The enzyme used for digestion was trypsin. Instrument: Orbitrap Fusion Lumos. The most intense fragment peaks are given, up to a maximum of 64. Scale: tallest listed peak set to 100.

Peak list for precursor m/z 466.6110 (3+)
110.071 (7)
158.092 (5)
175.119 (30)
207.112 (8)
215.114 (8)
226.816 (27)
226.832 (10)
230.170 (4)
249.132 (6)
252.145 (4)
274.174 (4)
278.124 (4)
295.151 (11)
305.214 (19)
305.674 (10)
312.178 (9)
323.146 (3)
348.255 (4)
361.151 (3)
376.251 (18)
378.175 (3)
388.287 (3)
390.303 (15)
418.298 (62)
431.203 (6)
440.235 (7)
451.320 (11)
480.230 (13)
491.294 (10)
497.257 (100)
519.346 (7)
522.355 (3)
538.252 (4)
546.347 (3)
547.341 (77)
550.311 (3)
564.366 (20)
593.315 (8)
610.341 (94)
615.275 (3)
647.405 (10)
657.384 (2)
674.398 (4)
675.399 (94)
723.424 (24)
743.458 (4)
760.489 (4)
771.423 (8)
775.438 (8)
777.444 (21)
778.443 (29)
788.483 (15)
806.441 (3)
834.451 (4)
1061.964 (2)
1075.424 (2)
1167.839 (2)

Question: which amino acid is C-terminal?
Arginine [R].

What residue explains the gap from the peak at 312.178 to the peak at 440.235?
Gap of 128.057 observed, consistent with residue mass 128.059 for glutamine (Q).

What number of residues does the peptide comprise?
9 residues.

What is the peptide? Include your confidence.
[TMTpro]-LEQILGQHR (confidence 99%)

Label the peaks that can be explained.
497.26 y4, 610.34 y5, 675.40 b3, 547.34 b2, 418.30 b1, 175.12 y1, 723.42 y6, 305.21 intact tag, 788.48 b4, 390.30 a1, 480.23 y4-NH3, 295.15 y2-NH3, 305.67 y5++, 647.41 a3, 312.18 y2, 593.32 y5-NH3, 440.24 y3, 519.35 a2, 110.07 imm. H, 249.13 y4++, 158.09 y1-NH3, 834.45 y7-NH3, 760.49 a4, 323.15 int. GQH, 657.38 b3-H2O

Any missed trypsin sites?
Zero.

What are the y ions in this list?
y1, y2, y3, y4, y5 and y6.

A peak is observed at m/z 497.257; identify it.
The annotation at m/z 497.257 is y4, which stands for the last 4 residues (GQHR), charge 1+.

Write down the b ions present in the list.
b1, b2, b3 and b4.